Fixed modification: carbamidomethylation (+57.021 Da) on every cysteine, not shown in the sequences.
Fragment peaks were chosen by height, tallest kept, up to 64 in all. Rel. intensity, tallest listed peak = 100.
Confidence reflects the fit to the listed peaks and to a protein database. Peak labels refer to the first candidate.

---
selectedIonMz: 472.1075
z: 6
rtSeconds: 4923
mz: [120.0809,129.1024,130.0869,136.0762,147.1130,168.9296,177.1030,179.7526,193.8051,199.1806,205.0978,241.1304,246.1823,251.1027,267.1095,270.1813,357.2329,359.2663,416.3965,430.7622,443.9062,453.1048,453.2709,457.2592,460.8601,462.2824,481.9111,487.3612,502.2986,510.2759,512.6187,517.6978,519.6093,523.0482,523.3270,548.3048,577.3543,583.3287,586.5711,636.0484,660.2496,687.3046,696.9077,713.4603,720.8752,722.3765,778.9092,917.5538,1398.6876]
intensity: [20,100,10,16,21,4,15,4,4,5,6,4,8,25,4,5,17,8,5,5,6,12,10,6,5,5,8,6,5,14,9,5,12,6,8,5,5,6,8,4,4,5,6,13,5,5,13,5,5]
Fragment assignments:
147.1130: y(1)
246.1823: y(2)
359.2663: y(3)
487.3612: y(4)
713.4603: y(6)
357.2329: y(6)++
430.7622: y(7)++
917.5538: y(8)
523.3270: y(9)++
722.3765: b(12)++
481.9111: b(12)+++
778.9092: b(13)++
519.6093: b(13)+++
129.1024: y(1)-H2O
130.0869: y(1)-NH3
251.1027: a(2)
177.1030: internal GF-CO
205.0978: internal GF
267.1095: internal EH
120.0809: imm F
136.0762: imm Y
Candidates:
#1 DYKDSLKQKAEHLIIKGFPEKIVK: 0.90
Elemental formula: C131H215N33O36 | Error: +0.2 ppm | Backbone bonds with an ion: 10 of 23 | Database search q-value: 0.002 | Protein match: Proteasome activator complex subunit 3 isoform X1 (LOC113498463, A0A7E5W0X8) | Observed mass: 2826.601 Da | Cleavage: one end was not made by the enzyme | Stretches of unproven order: D1-H12, P19-E20

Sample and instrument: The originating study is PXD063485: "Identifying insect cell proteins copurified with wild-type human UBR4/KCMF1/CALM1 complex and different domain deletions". Species of origin: Trichoplusia ni. The sample: strain: High Five cells; material: purified recombinant human UBR4/KCMF1/CALM1 complex with copurified insect proteins; extract: HisTrap affinity and size-exclusion purification. Cleavage enzyme: Asp-N. How were the spectra acquired? On Orbitrap Exploris 480, using HCD.